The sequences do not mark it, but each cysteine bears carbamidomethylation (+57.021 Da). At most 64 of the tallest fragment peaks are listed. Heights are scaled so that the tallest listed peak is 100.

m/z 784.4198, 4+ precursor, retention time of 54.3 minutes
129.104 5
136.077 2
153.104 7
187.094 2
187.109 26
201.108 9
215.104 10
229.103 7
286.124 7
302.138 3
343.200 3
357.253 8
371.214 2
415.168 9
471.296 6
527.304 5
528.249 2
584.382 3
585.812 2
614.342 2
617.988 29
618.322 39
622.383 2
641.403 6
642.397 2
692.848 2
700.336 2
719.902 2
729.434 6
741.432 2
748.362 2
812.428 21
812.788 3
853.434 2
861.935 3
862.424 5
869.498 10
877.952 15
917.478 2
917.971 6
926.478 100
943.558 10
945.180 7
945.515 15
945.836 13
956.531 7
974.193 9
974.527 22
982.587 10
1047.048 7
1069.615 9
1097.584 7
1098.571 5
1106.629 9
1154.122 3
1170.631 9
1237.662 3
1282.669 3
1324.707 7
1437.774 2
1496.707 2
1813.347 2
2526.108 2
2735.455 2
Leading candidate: DVSPMGLKITGAIPMGELSMYTLSREPLK, probability 99%
Mods: none | Molecular formula: C138H232N34O42S3 | Intensity explained: 79% | Protein: Voltage-dependent calcium channel gamma-4 subunit (CACNG4, Q9UBN1) | Stretches of unproven order: D1-V2, P4-L7, G11-A12, G16-E17, T22-L23, R25-E26, P27-K29
Identified fragments: 129.104: y1-18 | 136.077: immonium Y | 187.109: a2 | 201.108: int(PM-28) | 215.104: b2 | 229.103: int(PM) | 286.124: int(PMG) | 302.138: b3 | 343.200: int(ITGA) | 357.253: y3 | 415.168: int(PMGE) | 527.304: int(PMGLK) | 528.249: int(PMGEL) | 585.812: b12^2+ | 617.988: y16^3+ | 618.322: y16^3+ isotope | 642.397: y5 | 700.336: b7 | 729.434: y6 | 812.428: y14^2+ | 877.952: y15^2+ | 917.478: y16-18^2+ | 917.971: y16-17^2+ | 926.478: y16^2+ | 943.558: y8 | 945.180: y26^3+ | 945.515: y26^3+ isotope | 974.193: y27^3+ | 974.527: y27^3+ isotope | 1047.048: y19^2+ | 1097.584: y20^2+ | 1106.629: y9 | 1154.122: y21^2+ | 1170.631: b12 | 1237.662: y10 | 1324.707: y11 | 1437.774: y12

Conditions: Sample organism: Homo sapiens. Protease for the digest: trypsin. For these spectra the fragmentation method was HCD.